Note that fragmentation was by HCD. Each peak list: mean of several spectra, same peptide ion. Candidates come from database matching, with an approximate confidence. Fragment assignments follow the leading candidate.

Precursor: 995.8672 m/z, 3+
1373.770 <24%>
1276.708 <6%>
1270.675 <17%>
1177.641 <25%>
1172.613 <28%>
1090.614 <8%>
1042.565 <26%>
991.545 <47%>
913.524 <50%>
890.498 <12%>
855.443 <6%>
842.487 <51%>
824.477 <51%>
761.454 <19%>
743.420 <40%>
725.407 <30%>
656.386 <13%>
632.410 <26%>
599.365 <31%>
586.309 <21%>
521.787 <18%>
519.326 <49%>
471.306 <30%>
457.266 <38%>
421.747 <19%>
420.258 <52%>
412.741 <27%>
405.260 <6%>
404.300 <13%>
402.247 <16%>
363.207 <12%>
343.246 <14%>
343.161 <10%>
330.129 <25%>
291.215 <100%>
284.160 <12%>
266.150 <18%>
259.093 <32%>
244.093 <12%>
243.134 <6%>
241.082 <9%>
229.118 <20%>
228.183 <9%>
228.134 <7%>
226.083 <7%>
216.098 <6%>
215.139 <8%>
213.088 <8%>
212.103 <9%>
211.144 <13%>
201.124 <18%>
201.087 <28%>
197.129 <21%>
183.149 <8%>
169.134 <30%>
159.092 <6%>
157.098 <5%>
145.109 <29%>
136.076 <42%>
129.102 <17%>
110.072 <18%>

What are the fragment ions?
291.215 y(1)
420.258 y(2)
519.326 y(3)
632.410 y(4)
761.454 y(5)
890.498 y(6)
991.545 y(7)
1090.614 y(8)
1177.641 y(9)
1276.708 y(10)
1373.770 y(11)
343.246 b(2)
471.306 b(3)
599.365 b(4)
656.386 b(5)
743.420 b(6)
842.487 b(7)
913.524 b(8)
1042.565 b(9)
1270.675 b(11)
402.247 y(2)-H2O
725.407 b(6)-H2O
824.477 b(7)-H2O
169.134 PV-CO internal
197.129 PV internal
201.087 AE internal
201.124 VT internal
212.103 NP internal
215.139 EI-CO internal
216.098 EN-CO internal
226.083 EN-H2O internal
228.134 VQ internal
229.118 EV internal
241.082 EE-H2O internal
243.134 EI internal
244.093 EN internal
259.093 EE internal
266.150 PVS-H2O internal
284.160 PVS internal
330.129 AEE internal
343.161 VEN internal
145.109 cleaved tag

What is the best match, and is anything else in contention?
[iTRAQ4plex]-VVQQGSVAEEVVENPVSVTEEIVEK[iTRAQ4plex], probability 99%

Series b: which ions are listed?
b2, b3, b4, b5, b6, b7, b8, b9 and b11.